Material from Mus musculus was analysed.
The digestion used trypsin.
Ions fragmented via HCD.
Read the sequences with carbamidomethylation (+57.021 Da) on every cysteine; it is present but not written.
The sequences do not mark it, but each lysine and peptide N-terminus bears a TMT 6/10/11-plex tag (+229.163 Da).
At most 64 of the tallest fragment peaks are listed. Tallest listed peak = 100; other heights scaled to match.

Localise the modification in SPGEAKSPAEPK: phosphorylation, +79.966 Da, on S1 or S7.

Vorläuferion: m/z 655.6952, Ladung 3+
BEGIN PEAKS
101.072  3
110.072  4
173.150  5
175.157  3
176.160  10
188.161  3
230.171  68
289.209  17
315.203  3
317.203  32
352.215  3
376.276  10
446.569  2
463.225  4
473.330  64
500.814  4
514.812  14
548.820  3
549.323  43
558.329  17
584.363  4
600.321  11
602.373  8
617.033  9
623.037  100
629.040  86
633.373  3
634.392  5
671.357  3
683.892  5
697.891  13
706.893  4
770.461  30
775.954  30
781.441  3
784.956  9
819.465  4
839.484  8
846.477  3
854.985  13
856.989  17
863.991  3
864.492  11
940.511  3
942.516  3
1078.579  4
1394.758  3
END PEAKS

Localized to S7: SPGEAKS(+79.97)PAEPK. Modification at S7 explains b(1) at 317.203, b(6)++ at 514.812 and b(4) at 600.321; modification at S1 does not.

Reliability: 99%
Ion assignments: 230.17 (cleaved tag) | 289.21 (a(1)) | 317.20 (b(1)) | 376.28 (y(1)) | 473.33 (y(2)) | 514.81 (b(6)++) | 549.32 (b(7)-H3PO4++) | 584.36 (y(3)-H2O) | 600.32 (b(4)) | 602.37 (y(3)) | 623.04 (precursor-H3PO4+++) | 633.37 (b(9)-H3PO4++) | 634.39 (y(8)-H3PO4++) | 671.36 (b(5)) | 697.89 (b(10)-H3PO4++) | 770.46 (y(5)) | 775.95 (y(11)-H3PO4++) | 839.48 (y(6)-H3PO4)